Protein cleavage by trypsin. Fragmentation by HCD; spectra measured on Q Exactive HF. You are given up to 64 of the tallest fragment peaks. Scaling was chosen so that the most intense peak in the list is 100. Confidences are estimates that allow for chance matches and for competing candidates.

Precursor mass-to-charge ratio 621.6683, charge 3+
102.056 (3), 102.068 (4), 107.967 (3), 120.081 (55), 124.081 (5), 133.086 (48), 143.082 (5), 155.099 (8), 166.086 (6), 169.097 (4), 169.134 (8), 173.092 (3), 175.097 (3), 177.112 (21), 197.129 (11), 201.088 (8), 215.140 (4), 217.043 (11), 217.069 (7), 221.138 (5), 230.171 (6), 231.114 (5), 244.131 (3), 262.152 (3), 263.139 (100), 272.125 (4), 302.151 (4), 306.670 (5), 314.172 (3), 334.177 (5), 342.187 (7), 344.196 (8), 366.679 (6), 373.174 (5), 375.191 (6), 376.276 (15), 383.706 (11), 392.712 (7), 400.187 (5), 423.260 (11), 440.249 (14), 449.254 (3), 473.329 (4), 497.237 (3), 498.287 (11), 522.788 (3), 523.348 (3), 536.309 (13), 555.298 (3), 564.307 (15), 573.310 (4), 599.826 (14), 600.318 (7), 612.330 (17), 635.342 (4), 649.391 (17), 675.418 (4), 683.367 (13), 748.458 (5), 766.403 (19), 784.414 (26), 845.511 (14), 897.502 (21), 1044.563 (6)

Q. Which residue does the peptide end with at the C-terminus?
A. Phenylalanine, i.e. F.

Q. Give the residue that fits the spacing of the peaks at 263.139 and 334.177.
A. Difference 71.038, in line with alanine (A) (residue mass 71.037).

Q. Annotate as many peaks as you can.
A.
mz,ion
166.086,y1 +F
263.139,y2 +P
334.177,y3 +A
498.287,b3 +[TMT6plex]-GPN
612.330,b4 +N
683.367,b5 +A
784.414,b6 +T
897.502,b7 +L
1044.563,b8 +F
766.403,b6-H2O
143.082,int. AA
169.097,int. AP
173.092,int. AT
197.129,int. TL-H2O
201.088,int. AE
215.140,int. TL
244.131,int. TAA
272.125,int. AAE
314.172,int. AEI
373.174,int. TAAE
102.056,imm. E
120.081,imm. F
230.171,tag ion

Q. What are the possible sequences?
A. [TMT6plex]-GPNNATLFTAAEIAPF
Reliability: near certain
Alternatives: none